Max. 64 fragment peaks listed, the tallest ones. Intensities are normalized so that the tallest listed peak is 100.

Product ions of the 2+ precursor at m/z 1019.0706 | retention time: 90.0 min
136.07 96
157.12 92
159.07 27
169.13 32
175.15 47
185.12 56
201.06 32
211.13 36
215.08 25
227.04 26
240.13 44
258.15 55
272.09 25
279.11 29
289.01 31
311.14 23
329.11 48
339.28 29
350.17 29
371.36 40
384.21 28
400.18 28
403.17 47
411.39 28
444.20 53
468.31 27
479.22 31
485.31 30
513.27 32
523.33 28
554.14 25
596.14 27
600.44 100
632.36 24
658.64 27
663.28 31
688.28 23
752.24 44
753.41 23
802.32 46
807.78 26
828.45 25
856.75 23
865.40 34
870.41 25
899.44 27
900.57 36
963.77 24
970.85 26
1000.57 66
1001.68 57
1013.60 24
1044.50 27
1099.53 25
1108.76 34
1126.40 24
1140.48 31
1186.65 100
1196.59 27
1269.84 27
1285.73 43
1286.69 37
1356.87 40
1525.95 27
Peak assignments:
- 175.15: y1 +R
- 444.20: y4 +VVA
- 600.44: y6 +GV
- 828.45: y8 +LD
- 899.44: y9 +A
- 1000.57: y10 +T
- 1099.53: y11 +V
- 1186.65: y12 +S
- 1285.73: y13 +V
- 1356.87: y14 +A
- 185.12: b2 +AL
- 513.27: b6
- 752.24: b9 +PAA
- 663.28: b8-H2O
- 485.31: a6
- 157.12: a2 or y1-H2O
- 753.41: b9 isotope
- 1286.69: y13 isotope
Best hit: ALAEGAPAAVSVTALDGVVVAR 0.99
PTMs: none
Molecular formula: C89H153N25O29
Mass error: +0.0 ppm
Explained intensity: 37%
Species: Mycolicibacterium smegmatis
Order taken from the database: A1-L2, A3-A6, P7-A8, L15-D16, G17-V18, V19-A21

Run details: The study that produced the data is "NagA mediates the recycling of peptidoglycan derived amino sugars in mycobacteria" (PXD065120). Sample species: Mycolicibacterium smegmatis. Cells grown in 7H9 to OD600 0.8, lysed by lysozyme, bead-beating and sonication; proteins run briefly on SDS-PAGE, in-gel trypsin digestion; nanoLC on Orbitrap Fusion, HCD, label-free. Digestion protease: trypsin. Instrument = Orbitrap Fusion. Expect fragment mass errors of up to 0.5 m/z.